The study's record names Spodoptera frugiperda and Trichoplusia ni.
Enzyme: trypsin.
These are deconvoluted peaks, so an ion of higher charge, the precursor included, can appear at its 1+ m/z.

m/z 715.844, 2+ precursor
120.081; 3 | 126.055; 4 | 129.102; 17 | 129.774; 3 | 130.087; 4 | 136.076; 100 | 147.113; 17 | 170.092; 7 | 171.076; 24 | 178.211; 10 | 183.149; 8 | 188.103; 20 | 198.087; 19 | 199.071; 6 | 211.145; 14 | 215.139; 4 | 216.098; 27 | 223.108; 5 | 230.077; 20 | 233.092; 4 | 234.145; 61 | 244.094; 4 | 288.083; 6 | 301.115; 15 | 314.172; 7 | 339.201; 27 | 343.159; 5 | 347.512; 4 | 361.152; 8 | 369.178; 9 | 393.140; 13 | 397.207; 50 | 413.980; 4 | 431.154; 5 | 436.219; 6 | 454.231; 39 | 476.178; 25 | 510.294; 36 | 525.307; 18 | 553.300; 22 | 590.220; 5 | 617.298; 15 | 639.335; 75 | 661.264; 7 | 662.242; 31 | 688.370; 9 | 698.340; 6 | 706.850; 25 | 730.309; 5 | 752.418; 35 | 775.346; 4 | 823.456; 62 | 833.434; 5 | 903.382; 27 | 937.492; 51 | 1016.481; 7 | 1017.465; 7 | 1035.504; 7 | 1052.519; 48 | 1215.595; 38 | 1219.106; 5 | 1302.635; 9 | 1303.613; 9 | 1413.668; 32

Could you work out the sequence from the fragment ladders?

The uncharged mass of the precursor at m/z 715.844 (2+) is 1429.673 Da.

We read the y series from the C-terminus, starting from water plus a proton (19.018):
y1 147.113: +128.095 = K
y2 234.145: +87.032 = S
y3 397.207: +163.062 = Y
y4 510.294: +113.087 = L/I
y5 639.335: +129.041 = E
y6 752.418: +113.083 = L/I
y7 823.456: +71.038 = A
y8 937.492: +114.036 = N
y9 1052.519: +115.027 = possibly D
y10 1215.595: +163.076 = Y
y11 1302.635: +87.040 = S
MH+ exceeds the last y ion by 128.05, corresponding to Q

Combined: QSY<gap 115.027>NALELYSK. These steps give only the mass of each gap. L is written for L/I.

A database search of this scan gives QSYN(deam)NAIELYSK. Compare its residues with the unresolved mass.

115.027 = N(deam) (calculated 115.027)
Total: 1429.673 Da calculated, 1429.673 Da from the precursor.

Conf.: high
Annotation: 129.102 [y1-H2O], 130.087 [y1-NH3], 136.076 [immonium Y], 147.113 [y1], 188.103 [a2], 198.087 [b2-H2O], 199.071 [b2-NH3], 216.098 [b2], 230.077 [int(N(deam)N)], 234.145 [y2], 301.115 [int(N(deam)NA)], 314.172 [int(AIE)], 361.152 [b3-H2O], 393.140 [int(YN(deam)N)], 397.207 [y3], 476.178 [b4-H2O], 510.294 [y4], 590.220 [b5-H2O], 639.335 [y5], 661.264 [b6-H2O], 662.242 [b6-NH3], 752.418 [y6], 823.456 [y7], 903.382 [b8-H2O], 937.492 [y8], 1016.481 [b9-H2O], 1017.465 [b9-NH3], 1035.504 [y9-NH3], 1052.519 [y9], 1215.595 [y10], 1302.635 [y11]